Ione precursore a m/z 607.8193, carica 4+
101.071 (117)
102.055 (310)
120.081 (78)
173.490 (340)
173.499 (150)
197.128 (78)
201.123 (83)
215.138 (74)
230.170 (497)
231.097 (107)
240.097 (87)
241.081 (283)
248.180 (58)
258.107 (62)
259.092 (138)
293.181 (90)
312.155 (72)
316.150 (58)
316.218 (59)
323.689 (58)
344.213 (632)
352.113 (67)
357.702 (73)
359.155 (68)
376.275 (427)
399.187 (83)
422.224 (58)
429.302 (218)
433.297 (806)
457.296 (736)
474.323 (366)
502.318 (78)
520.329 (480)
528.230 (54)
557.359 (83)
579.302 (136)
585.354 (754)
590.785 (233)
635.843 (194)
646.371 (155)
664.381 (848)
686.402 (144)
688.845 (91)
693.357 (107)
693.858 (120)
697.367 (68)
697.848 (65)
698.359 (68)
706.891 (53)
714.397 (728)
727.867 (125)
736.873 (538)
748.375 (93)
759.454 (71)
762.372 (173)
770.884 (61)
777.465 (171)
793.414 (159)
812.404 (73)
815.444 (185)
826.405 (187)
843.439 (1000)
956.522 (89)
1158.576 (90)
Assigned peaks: none
Call: unknown
Observed mass: 2427.248 Da

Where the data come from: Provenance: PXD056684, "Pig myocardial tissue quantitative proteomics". Derived from Sus scrofa domesticus. The sample was digested using trypsin. Fragmentation: HCD; instrument: Orbitrap Fusion.